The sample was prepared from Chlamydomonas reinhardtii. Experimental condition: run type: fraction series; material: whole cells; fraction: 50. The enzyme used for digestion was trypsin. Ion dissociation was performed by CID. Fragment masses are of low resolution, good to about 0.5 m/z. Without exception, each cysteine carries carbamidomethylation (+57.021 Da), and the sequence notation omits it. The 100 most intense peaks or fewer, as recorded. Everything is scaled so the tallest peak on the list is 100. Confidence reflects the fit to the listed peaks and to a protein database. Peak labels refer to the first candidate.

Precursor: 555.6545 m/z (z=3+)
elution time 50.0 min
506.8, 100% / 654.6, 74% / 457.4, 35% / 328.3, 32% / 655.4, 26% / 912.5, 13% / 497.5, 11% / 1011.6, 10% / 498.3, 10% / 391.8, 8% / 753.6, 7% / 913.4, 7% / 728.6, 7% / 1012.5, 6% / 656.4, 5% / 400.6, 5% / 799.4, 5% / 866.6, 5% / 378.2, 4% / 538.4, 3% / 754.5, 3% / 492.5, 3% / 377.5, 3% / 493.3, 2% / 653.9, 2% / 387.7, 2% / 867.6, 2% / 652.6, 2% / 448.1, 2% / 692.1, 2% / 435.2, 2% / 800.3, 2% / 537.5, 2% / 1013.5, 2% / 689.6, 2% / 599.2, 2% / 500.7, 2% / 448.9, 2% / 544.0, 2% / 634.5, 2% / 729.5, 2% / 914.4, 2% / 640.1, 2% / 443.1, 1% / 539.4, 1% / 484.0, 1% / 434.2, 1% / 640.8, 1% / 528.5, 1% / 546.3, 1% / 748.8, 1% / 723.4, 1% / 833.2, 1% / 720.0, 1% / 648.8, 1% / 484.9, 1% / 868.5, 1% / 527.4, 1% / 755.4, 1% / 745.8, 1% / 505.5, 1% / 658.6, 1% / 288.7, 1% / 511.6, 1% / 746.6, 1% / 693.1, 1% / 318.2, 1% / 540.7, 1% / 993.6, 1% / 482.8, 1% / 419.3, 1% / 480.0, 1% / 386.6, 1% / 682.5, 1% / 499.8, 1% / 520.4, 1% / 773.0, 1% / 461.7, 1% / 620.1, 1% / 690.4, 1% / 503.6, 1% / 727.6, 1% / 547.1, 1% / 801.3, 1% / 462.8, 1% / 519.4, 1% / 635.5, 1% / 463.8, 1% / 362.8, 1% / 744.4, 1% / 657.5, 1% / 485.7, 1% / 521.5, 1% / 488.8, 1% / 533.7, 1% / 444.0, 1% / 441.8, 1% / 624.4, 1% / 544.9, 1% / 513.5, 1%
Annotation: 654.6 = y6 | 753.6 = y7 | 377.5 = y7(2+) | 866.6 = y8 | 799.4 = b7 | 912.5 = b8 | 1011.6 = b9 | 506.8 = b9(2+) | 497.5 = b9-H2O(2+) | 655.4 = y6 M+1 | 754.5 = y7 M+1 | 800.3 = b7 M+1 | 867.6 = y8 M+1 | 913.4 = b8 M+1 | 1012.5 = b9 M+1
Sequence: HEVGQTFLVPGLVIR
Conf.: 99%
PTMs: none
Calculated mass: 1663.9410 Da
Share of listed intensity explained: 59%
Cleavages seen: 3 of 14
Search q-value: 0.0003
From protein: AB hydrolase-1 domain-containing protein (CHLRE_03g193700v5, A0A2K3DYK2)
Position in protein: 43-57
Precursor neutral mass: 1663.942 Da